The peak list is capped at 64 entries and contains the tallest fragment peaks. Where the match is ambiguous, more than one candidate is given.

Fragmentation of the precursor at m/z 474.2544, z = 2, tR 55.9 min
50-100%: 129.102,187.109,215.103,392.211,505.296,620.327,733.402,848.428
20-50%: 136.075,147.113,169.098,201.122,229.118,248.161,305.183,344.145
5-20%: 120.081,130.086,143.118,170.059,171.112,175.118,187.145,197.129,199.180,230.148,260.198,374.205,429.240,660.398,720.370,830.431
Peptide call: VDIDISGTK [confident]
Precursor error: -3.0 ppm
Explained intensity: 81%
Bonds covered: 8 of 8
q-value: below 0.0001
Source protein: AHNAK nucleoprotein (Ahnak, A0ABK0LFP9)
Organism: Rattus norvegicus
Residues whose order the peaks leave open: none
Labelled peaks:
129.102  y1-H2O
130.086  y1-NH3
147.113  y1
187.109  a2
201.122  internal IS
215.103  b2
229.118  internal DI
230.148  y2-H2O
248.161  y2
305.183  y3
344.145  internal DID
374.205  y4-H2O
392.211  y4
505.296  y5
620.327  y6
733.402  y7
830.431  y8-H2O
848.428  y8

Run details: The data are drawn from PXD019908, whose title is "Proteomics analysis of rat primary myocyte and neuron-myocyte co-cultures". Species: Rattus norvegicus. The study asks how sympathetic neurons affect cardiomyocyte network dynamics and conduction, using neonatal rat cardiomyocyte monocultures and sympathetic stellate neuron–cardiomyocyte co-cultures. Label-free proteomics compared co-cultures with myocyte monocultures. Only the co-culture runs are in this set. The digestion used trypsin. Instrument for these spectra: Q Exactive.